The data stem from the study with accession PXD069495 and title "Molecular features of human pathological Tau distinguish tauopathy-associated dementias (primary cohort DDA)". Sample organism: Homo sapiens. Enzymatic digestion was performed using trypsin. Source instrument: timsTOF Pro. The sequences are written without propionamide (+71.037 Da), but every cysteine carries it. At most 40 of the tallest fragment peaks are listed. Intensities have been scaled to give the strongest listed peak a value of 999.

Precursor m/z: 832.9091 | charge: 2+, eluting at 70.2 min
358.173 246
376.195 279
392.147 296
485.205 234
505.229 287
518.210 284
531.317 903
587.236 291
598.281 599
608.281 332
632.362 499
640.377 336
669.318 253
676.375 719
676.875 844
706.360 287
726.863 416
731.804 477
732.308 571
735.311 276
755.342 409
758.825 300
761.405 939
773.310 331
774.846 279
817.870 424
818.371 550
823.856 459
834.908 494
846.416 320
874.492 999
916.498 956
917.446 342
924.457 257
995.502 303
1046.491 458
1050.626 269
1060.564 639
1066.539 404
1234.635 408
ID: DLSDSSWIETPSSIK
Confidence: 0.99
PTMs: none
Molecular formula: C72H113N17O28
Theoretical neutral mass: 1663.7941 Da
Explained intensity: 29%
Cleavages seen: 7 of 14
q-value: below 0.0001
Organism: Homo sapiens
Labelled peaks: y5 at 531.32, y6 at 632.36, y7 at 761.41, y8 at 874.49, y9 at 1060.56, y11 at 1234.64, b5 at 518.21, b6-H2O at 587.24, b7-H2O at 773.31